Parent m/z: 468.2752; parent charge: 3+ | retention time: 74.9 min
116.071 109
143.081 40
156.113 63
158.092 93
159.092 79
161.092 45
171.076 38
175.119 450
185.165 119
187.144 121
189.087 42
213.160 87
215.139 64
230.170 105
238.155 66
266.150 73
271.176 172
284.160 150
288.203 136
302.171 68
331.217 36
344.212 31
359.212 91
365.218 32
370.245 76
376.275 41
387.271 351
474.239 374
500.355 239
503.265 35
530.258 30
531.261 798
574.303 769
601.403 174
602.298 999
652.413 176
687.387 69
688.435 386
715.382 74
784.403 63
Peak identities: 158.092 is y1-NH3 | 161.092 is int(ST-CO) | 171.076 is int(ST-H2O) | 175.119 is y1 | 185.165 is int(IV-CO) | 187.144 is int(TI-CO) | 189.087 is int(ST) | 213.160 is int(IV) | 215.139 is int(TI) | 230.170 is whole tag | 271.176 is y2-NH3 | 284.160 is int(IST-H2O) | 288.203 is y2 | 302.171 is int(IST) | 331.217 is a1 | 359.212 is b1 | 370.245 is y3-NH3 | 387.271 is y3 | 474.239 is b2 | 500.355 is y4 | 503.265 is a3 | 531.261 is b3 | 574.303 is a4 | 601.403 is y5 | 602.298 is b4 | 687.387 is a5 | 688.435 is y6 | 715.382 is b5 | 784.403 is b6-H2O
Peptide call: (tmt)-EDGAISTIVLR
Match probability: 99%
Next best: none in contention
Calculated mass: 1401.8030 Da; Error: +0.5 ppm; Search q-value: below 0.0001; From protein: T-complex protein 1 subunit theta (CCT8, P50990); Protein's organism: Homo sapiens; Precursor neutral mass: 1401.804 Da

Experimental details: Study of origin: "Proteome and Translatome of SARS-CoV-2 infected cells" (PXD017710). This sample is of Homo sapiens origin. Conditions of this sample: run type: fraction series; material: cells; fraction: 3. The digesting enzyme was trypsin. These are HCD spectra acquired on Q Exactive HF.